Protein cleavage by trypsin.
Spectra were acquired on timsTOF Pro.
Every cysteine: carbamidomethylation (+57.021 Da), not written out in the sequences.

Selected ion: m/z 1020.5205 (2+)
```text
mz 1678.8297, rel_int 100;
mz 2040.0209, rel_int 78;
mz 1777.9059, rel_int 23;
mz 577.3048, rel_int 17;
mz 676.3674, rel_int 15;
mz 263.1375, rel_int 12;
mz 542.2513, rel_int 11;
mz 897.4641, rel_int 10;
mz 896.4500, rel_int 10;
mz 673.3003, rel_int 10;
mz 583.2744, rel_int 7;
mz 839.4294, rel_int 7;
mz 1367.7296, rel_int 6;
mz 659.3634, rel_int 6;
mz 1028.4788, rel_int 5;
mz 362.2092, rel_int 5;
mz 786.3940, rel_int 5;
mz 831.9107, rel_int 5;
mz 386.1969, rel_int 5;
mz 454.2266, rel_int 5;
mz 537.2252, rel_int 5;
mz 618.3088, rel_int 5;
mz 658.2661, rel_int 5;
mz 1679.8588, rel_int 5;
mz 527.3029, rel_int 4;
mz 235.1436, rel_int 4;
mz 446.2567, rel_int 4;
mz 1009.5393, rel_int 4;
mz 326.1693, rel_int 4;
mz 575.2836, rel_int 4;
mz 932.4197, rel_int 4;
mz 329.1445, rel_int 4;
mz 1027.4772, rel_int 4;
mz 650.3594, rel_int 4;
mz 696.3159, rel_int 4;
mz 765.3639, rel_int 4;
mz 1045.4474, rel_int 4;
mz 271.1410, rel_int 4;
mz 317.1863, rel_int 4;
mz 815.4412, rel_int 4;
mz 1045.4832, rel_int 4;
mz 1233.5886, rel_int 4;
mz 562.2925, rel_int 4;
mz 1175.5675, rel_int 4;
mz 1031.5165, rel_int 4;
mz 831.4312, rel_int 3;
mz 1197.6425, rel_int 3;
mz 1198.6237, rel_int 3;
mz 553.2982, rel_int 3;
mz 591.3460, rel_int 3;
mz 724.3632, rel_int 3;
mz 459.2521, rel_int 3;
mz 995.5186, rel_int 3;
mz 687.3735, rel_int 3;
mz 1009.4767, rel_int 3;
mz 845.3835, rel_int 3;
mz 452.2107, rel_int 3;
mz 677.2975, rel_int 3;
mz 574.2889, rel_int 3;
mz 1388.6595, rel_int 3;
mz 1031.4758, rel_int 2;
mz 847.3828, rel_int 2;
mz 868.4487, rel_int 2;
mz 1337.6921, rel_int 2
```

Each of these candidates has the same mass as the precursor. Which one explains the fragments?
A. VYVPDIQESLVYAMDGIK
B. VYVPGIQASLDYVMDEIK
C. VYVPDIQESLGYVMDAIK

Choose C, VYVPDIQESLGYVMDAIK. Matches (b and y ions) = 11 for A, 5 for B and 15 for C.

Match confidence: 99%
Fragment assignments: [(235.14, "a2"), (263.14, "b2"), (326.17, "internal PDI"), (362.21, "b3"), (446.26, "y4"), (454.23, "internal PDIQ"), (459.25, "b4"), (574.29, "b5"), (577.30, "y5"), (583.27, "internal PDIQE"), (676.37, "y6"), (687.37, "b6"), (815.44, "b7"), (839.43, "y7"), (896.45, "y8"), (1009.54, "y9"), (1031.52, "b9"), (1678.83, "y15"), (1777.91, "y16")]
Looks chimeric with: VGDAAQMTASLGASYEVLTR/2 at m/z 1020.51, with b7 673.30, b9 845.38, b10 932.42, y9 995.52